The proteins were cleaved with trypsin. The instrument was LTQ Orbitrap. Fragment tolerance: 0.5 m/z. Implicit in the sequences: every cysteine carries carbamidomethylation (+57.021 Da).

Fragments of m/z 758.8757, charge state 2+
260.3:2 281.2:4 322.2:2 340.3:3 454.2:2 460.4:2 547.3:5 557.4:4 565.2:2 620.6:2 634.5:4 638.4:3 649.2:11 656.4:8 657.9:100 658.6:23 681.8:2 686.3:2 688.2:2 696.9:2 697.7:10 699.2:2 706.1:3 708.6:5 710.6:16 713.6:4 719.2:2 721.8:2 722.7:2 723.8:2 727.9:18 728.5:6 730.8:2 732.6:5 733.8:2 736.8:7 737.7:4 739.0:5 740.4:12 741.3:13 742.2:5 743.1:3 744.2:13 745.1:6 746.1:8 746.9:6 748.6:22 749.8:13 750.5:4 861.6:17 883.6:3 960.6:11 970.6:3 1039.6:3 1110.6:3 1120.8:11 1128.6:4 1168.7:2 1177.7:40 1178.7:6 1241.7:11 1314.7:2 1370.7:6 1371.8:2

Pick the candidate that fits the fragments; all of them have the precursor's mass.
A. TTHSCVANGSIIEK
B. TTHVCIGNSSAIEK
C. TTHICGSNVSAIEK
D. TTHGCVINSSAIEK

D, namely TTHGCVINSSAIEK. b and y ions matched in the spectrum: 10 for A, 16 for B, 13 for C and 21 for D.

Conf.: very high
Marked peaks: 460.4 = y4 | 547.3 = y5 | 634.5 = y6 | 748.6 = y7 | 861.6 = y8 | 960.6 = y9 | 1120.8 = y10 | 1177.7 = y11 | 1314.7 = y12 | 657.9 = y12++ | 708.6 = y13++ | 340.3 = b3 | 557.4 = b5 | 656.4 = b6 | 883.6 = b8 | 970.6 = b9 | 1128.6 = b11 | 1241.7 = b12 | 1370.7 = b13 | 649.2 = y12-H2O++ | 322.2 = b3-H2O | 638.4 = b6-H2O | 1039.6 = b10-H2O | 1110.6 = b11-H2O | 1178.7 = y11 isotope | 1371.8 = b13 isotope